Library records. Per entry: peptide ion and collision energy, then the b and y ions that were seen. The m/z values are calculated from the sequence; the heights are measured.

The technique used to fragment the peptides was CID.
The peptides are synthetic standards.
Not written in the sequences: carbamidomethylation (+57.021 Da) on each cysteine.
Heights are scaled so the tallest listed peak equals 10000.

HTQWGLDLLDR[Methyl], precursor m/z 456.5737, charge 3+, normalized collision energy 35
184.090 | 200 (b3++)
189.135 | 700 (y1)
239.114 | 100 (b2)
265.668 | 1200 (y4++)
277.130 | 500 (b4++)
304.162 | 5898 (y2)
305.640 | 3000 (b5++)
323.182 | 3301 (y5++)
362.182 | 6201 (b6++)
367.172 | 1400 (b3)
379.724 | 1200 (y6++)
408.235 | 1600 (y7++)
417.246 | 10000 (y3)
419.696 | 3999 (b7++)
476.238 | 9199 (b8++)
501.274 | 300 (y8++)
530.330 | 3000 (y4)
532.780 | 6299 (b9++)
553.252 | 700 (b4)
565.304 | 500 (y9++)
590.293 | 500 (b10++)
610.273 | 3301 (b5)
645.357 | 4399 (y5)
723.357 | 1899 (b6)
758.441 | 500 (y6)
815.462 | 300 (y7)
838.384 | 3201 (b7)
951.468 | 500 (b8)

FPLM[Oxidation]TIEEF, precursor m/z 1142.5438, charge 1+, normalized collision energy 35
358.213 | 1500 (b3)
505.248 | 1200 (b4)
537.255 | 300 (y4)
606.296 | 1000 (b5)
638.303 | 500 (y5)
719.380 | 2900 (b6)
785.339 | 1300 (y6)
848.422 | 3401 (b7)
898.423 | 400 (y7)
977.465 | 10000 (b8)
995.475 | 1700 (y8)

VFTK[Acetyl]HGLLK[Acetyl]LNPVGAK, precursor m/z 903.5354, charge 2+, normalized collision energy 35
275.171 | 500 (y3)
374.240 | 200 (y4)
471.293 | 3401 (y5)
491.308 | 200 (y9++)
518.297 | 300 (b4)
554.829 | 300 (b9++)
585.336 | 3000 (y6)
611.371 | 200 (b10++)
644.890 | 2100 (y12++)
655.356 | 2800 (b5)
668.393 | 600 (b11++)
698.420 | 2400 (y7)
712.378 | 1300 (b6)
716.919 | 600 (b12++)
729.943 | 1500 (y13++)
780.467 | 3999 (y14++)
794.964 | 300 (b14++)
825.462 | 3201 (b7)
830.483 | 1000 (b15++)
854.001 | 800 (y15++)
868.525 | 4399 (y8)
938.546 | 3701 (b8)
981.609 | 3799 (y9)
1094.693 | 1500 (y10)
1108.651 | 3401 (b9)
1151.715 | 10000 (y11)
1221.735 | 3899 (b10)
1288.774 | 5200 (y12)
1335.778 | 5801 (b11)
1432.831 | 200 (b12)
1458.879 | 200 (y13)
1531.900 | 1899 (b13)
1559.927 | 300 (y14)
1588.921 | 400 (b14)
1659.958 | 400 (b15)

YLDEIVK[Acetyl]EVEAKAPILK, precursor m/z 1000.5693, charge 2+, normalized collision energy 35
373.281 | 300 (y3)
392.182 | 800 (b3)
470.334 | 7998 (y4)
484.811 | 200 (y9++)
521.224 | 1400 (b4)
541.371 | 5601 (y5)
549.332 | 100 (y10++)
630.822 | 200 (b10++)
634.308 | 1899 (b5)
669.466 | 3201 (y6)
683.919 | 1100 (y12++)
730.388 | 300 (b12++)
733.377 | 1500 (b6)
740.503 | 7900 (y7)
765.906 | 400 (b13++)
804.982 | 3501 (y14++)
814.432 | 900 (b14++)
862.496 | 2200 (y15++)
869.545 | 6699 (y8)
870.975 | 3899 (b15++)
903.482 | 1899 (b7)
919.038 | 1000 (y16++)
927.517 | 700 (b16++)
968.614 | 7100 (y9)
1032.525 | 3000 (b8)
1097.656 | 8101 (y10)
1131.593 | 3201 (b9)
1260.636 | 2500 (b10)
1267.762 | 10000 (y11)
1331.673 | 3201 (b11)
1366.830 | 6899 (y12)
1459.768 | 900 (b12)
1479.915 | 800 (y13)
1530.805 | 6401 (b13)
1608.957 | 100 (y14)
1627.858 | 200 (b14)
1723.984 | 200 (y15)
1740.942 | 1500 (b15)
1837.068 | 100 (y16)
1854.026 | 800 (b16)

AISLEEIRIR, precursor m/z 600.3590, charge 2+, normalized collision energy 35
175.119 | 2400 (y1)
185.128 | 1899 (b2)
272.160 | 2400 (b3)
288.203 | 3201 (y2)
343.719 | 3301 (y5++)
385.245 | 700 (b4)
408.240 | 700 (y6++)
444.304 | 1700 (y3)
456.761 | 900 (b8++)
464.782 | 2100 (y7++)
508.298 | 8799 (y8++)
513.303 | 800 (b9++)
514.287 | 1801 (b5)
557.388 | 10000 (y4)
564.840 | 2900 (y9++)
643.330 | 1000 (b6)
686.431 | 3401 (y5)
756.414 | 1300 (b7)
815.473 | 2000 (y6)
912.515 | 5498 (b8)
928.557 | 500 (y7)
1015.589 | 2100 (y8)
1025.599 | 5698 (b9)
1128.674 | 400 (y9)

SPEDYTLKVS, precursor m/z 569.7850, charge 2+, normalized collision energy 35
185.092 | 300 (b2)
205.118 | 900 (y2)
274.176 | 200 (y5++)
314.135 | 600 (b3)
333.213 | 1300 (y3)
355.708 | 100 (y6++)
413.221 | 100 (y7++)
429.162 | 1200 (b4)
446.297 | 900 (y4)
467.729 | 1300 (b8++)
477.743 | 500 (y8++)
517.264 | 10000 (b9++)
526.269 | 2400 (y9++)
547.345 | 2900 (y5)
592.225 | 1000 (b5)
693.273 | 700 (b6)
710.408 | 1500 (y6)
806.357 | 3701 (b7)
825.435 | 1801 (y7)
934.452 | 5098 (b8)
954.478 | 1200 (y8)
1033.520 | 1000 (b9)

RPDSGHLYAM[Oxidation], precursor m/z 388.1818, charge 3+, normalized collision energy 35
166.053 | 975 (y1)
237.090 | 244 (y2)
325.652 | 244 (y5++)
369.188 | 610 (b3)
382.196 | 610 (b7++)
397.679 | 244 (y7++)
463.728 | 1342 (b8++)
499.246 | 10000 (b9++)

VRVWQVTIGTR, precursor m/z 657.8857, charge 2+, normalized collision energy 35
256.177 | 3889 (b2)
274.164 | 833 (y5++)
276.167 | 555 (y2)
323.698 | 555 (y6++)
333.188 | 2500 (y3)
335.195 | 555 (b5++)
355.245 | 2222 (b3)
384.729 | 2500 (b6++)
387.727 | 555 (y7++)
435.253 | 1111 (b7++)
446.272 | 2500 (y4)
480.767 | 833 (y8++)
491.795 | 555 (b8++)
520.306 | 1111 (b9++)
530.301 | 2222 (y9++)
541.325 | 3333 (b4)
547.320 | 6665 (y5)
570.830 | 1945 (b10++)
608.352 | 3333 (y10++)
646.388 | 8887 (y6)
669.383 | 2500 (b5)
768.452 | 4167 (b6)
774.447 | 6943 (y7)
869.499 | 3611 (b7)
960.526 | 9165 (y8)
982.583 | 5278 (b8)
1039.605 | 2222 (b9)
1059.595 | 10000 (y9)
1140.652 | 4167 (b10)

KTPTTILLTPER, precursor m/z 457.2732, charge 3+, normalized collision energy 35
175.119 | 300 (y1)
201.111 | 700 (y3++)
230.150 | 500 (b2)
251.635 | 900 (y4++)
304.162 | 200 (y2)
308.177 | 1500 (y5++)
321.695 | 1200 (b6++)
327.203 | 100 (b3)
364.719 | 1500 (y6++)
378.237 | 6201 (b7++)
401.214 | 7002 (y3)
421.261 | 600 (y7++)
428.250 | 200 (b4)
434.779 | 6299 (b8++)
471.785 | 300 (y8++)
485.303 | 5601 (b9++)
502.262 | 10000 (y4)
529.298 | 1100 (b5)
570.835 | 100 (y10++)
598.350 | 900 (b11++)
615.346 | 5200 (y5)
621.359 | 1500 (y11++)
642.382 | 5098 (b6)
728.430 | 900 (y6)
755.466 | 2900 (b7)
841.514 | 400 (y7)
868.550 | 600 (b8)
969.598 | 200 (b9)

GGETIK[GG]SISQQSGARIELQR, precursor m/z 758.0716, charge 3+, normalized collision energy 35
244.093 | 100 (b3)
345.140 | 400 (b4)
394.201 | 100 (b7++)
407.748 | 300 (y6++)
416.262 | 400 (y3)
443.267 | 300 (y7++)
458.225 | 600 (b5)
471.778 | 600 (y8++)
515.294 | 900 (y9++)
545.304 | 200 (y4)
579.323 | 800 (y10++)
622.318 | 100 (b11++)
643.352 | 3501 (y11++)
658.388 | 500 (y5)
665.833 | 400 (b12++)
686.868 | 4199 (y12++)
694.344 | 400 (b13++)
700.362 | 2400 (b6)
729.863 | 400 (b14++)
743.410 | 3301 (y13++)
787.394 | 10000 (b7)
807.913 | 300 (b15++)
864.455 | 200 (b16++)
900.479 | 900 (b8)
907.995 | 7700 (y15++)
928.977 | 400 (b17++)
942.548 | 100 (y8)
964.537 | 2400 (y16++)
985.519 | 300 (b18++)
987.511 | 300 (b9)
1015.061 | 1400 (y17++)
1029.580 | 1100 (y9)
1049.548 | 100 (b19++)
1079.582 | 300 (y18++)
1115.569 | 100 (b10)

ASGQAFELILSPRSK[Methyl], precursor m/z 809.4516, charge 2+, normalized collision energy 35
248.160 | 100 (y2)
344.156 | 500 (b4)
404.262 | 300 (y3)
415.194 | 500 (b5)
464.303 | 200 (y8++)
501.314 | 5498 (y4)
528.824 | 300 (y9++)
562.262 | 500 (b6)
588.346 | 10000 (y5)
602.358 | 1200 (y10++)
637.877 | 1300 (y11++)
691.305 | 700 (b7)
701.430 | 8901 (y6)
701.906 | 2400 (y12++)
729.391 | 100 (b14++)
730.417 | 3301 (y13++)
773.933 | 1400 (y14++)
814.515 | 2200 (y7)
917.473 | 2300 (b9)
927.599 | 5400 (y8)
1030.557 | 1400 (b10)
1056.641 | 4500 (y9)
1117.589 | 600 (b11)
1203.710 | 3899 (y10)
1274.747 | 2100 (y11)
1370.743 | 400 (b13)
1457.775 | 300 (b14)

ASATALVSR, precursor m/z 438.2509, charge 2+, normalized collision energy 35
159.076 | 968 (b2)
175.119 | 968 (y1)
262.151 | 5806 (y2)
331.161 | 3225 (b4)
359.216 | 1613 (y7++)
361.219 | 7095 (y3)
402.198 | 4517 (b5)
402.732 | 968 (y8++)
474.303 | 10000 (y4)
515.282 | 3547 (b6)
545.341 | 6128 (y5)
614.351 | 3225 (b7)
646.388 | 4839 (y6)
701.383 | 645 (b8)
717.425 | 4839 (y7)